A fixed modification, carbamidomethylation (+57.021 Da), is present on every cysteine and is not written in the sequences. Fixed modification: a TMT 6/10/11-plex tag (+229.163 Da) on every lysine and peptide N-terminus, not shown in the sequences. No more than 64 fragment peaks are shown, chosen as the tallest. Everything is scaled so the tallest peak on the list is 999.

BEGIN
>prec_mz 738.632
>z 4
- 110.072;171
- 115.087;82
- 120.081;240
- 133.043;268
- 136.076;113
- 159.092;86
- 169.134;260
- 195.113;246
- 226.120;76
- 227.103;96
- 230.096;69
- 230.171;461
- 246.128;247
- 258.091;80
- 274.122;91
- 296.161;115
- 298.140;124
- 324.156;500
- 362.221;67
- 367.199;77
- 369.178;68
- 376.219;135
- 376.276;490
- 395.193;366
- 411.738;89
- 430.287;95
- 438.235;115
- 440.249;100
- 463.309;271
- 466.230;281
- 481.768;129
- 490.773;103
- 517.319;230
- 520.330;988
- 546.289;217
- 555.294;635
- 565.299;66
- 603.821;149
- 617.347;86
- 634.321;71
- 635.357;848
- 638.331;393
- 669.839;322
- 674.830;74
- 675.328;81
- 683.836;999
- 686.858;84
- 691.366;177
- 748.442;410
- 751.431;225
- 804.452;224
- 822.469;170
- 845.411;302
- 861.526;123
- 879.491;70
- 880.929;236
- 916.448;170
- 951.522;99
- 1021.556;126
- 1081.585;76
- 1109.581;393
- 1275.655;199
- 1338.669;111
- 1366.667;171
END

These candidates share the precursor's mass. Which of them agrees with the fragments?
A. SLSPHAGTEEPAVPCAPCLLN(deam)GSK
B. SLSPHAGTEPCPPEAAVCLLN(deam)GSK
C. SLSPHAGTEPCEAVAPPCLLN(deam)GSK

B

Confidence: 0.99
Peak assignments: b11++ = 683.84 | y3 = 520.33 | y4 = 635.36 | b9++ = 555.29 | int PPE = 324.16 | y1 = 376.28 | cleaved tag = 230.17 | y5 = 748.44 | b9 = 1109.58 | int PPEA = 395.19 | b14++ = 845.41 | int PPEAA = 466.23 | y2 = 463.31 | C(cam) immonium = 133.04 | int CL-CO = 246.13 | int PP = 195.11 | b15++ = 880.93 | b3 = 517.32 | b5 = 751.43 | b6-H2O = 804.45 | b9-H2O++ = 546.29 | H immonium = 110.07 | b11 = 1366.67 | b16++ = 916.45 | b6 = 822.47 | b10++ = 603.82 | b5++ = 376.22 | b8-H2O++ = 481.77 | y7 = 1021.56 | int PEA = 298.14 | y6 = 861.53 | a11 = 1338.67 | b8++ = 490.77 | b7++ = 440.25 | int EP = 227.10 | b2 = 430.29 | int CL = 274.12 | b6++ = 411.74 | y4-H2O = 617.35 | b11-H2O++ isotope = 675.33 | int PC = 258.09 | a9 = 1081.59 | b11-H2O++ = 674.83 | b7 = 879.49 | int PC-CO = 230.10 | int PEAA = 369.18 | int PPEAAV = 565.30